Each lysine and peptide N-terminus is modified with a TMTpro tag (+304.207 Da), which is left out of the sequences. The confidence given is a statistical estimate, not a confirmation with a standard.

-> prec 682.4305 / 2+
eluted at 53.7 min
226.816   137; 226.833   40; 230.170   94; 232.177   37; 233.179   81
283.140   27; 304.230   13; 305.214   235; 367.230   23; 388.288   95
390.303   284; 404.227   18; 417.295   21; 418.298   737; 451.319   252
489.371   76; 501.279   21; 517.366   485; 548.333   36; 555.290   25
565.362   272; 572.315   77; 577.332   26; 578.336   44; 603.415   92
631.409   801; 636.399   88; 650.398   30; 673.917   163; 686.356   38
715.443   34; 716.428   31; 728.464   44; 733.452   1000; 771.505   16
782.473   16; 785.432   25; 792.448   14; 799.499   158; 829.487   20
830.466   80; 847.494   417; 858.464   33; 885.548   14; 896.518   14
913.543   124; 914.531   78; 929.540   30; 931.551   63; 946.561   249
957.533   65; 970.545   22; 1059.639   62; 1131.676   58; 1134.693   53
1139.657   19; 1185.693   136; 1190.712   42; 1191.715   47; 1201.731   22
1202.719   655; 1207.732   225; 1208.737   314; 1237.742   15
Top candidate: LVNPANK, probability 99%
Formula: C49[13C]14H108N12[15N]4O16
Calculated monoisotopic mass: 1362.8480 Da
Precursor mass error: -1.2 ppm
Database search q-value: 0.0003
Species: Bdellovibrio bacteriovorus
Observed mass: 1362.846 Da
Order taken from the database: none
Labelled peaks: 733.452 [y4] | 631.409 [b3] | 418.298 [b1] | 517.366 [b2] | 847.494 [y5] | 390.303 [a1] | 565.362 [y2] | 451.319 [y1] | 946.561 [y6] | 305.214 [intact tag] | 673.917 [precursor-17^2] | 799.499 [b5] | 913.543 [b6] | 603.415 [a3] | 636.399 [y3] | 830.466 [y5-17] | 489.371 [a2] | 728.464 [b4] | 548.333 [y2-17] | 715.443 [y4-18] | 716.428 [y4-17] | 929.540 [y6-17] | 283.140 [int. NPA] | 367.230 [y4^2] | 782.473 [b5-17] | 771.505 [a5] | 885.548 [a6] | 896.518 [b6-17]

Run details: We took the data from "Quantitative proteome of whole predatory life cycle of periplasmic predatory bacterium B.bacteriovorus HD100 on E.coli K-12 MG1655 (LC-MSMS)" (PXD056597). The analysed material came from Bdellovibrio bacteriovorus HD100. Sample details: strain: HD100 and K-12 MG1655; material: cell pellet; genotype: wild type; medium: Ca/HEPES buffer. The peptides result from digestion with trypsin. Tandem mass spectra were obtained on Orbitrap Fusion Lumos.